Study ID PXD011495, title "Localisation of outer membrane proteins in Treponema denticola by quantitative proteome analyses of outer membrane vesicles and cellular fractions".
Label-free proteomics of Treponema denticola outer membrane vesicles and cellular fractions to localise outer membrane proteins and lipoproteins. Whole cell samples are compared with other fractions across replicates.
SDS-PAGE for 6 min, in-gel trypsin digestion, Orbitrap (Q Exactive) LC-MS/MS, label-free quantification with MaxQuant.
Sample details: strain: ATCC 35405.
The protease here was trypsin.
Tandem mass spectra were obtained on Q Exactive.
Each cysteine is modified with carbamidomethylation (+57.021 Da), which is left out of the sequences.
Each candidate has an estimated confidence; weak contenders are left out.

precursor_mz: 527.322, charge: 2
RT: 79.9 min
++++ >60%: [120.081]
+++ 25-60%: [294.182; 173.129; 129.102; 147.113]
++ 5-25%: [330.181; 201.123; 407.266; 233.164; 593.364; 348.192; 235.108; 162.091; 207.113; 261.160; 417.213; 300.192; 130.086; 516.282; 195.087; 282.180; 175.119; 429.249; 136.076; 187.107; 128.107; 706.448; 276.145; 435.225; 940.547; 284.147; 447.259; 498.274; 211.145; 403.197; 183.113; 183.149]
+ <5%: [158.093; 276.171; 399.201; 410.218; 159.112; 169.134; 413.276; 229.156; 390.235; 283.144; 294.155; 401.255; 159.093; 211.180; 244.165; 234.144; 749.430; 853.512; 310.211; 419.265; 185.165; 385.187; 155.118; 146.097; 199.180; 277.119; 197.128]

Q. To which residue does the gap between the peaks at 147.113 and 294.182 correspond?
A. They sit 147.069 apart, and that matches phenylalanine (F) (residue mass 147.068).

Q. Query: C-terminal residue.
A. Lysine (K).

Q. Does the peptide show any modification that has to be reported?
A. No.

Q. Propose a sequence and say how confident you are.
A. {"ISFLSVIFK": "secure, 99%"}

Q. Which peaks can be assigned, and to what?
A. 147.11 [y1], 294.18 [y2], 407.27 [y3], 593.36 [y5], 706.45 [y6], 853.51 [y7], 940.55 [y8], 201.12 [b2], 348.19 [b3], 129.10 [y1-H2O], 130.09 [y1-NH3], 276.17 [y2-H2O], 390.24 [y3-NH3], 183.11 [b2-H2O], 330.18 [b3-H2O], 173.13 [a2], 159.11 [int SV-CO], 187.11 [int SV], 207.11 [int SF-CO], 233.16 [int FL-CO], 235.11 [int SF], 261.16 [int FL], 282.18 [int LSV-H2O], 300.19 [int LSV], 413.28 [int LSVI], 435.23 [int SFLS], 447.26 [int FLSV], 120.08 [F immonium]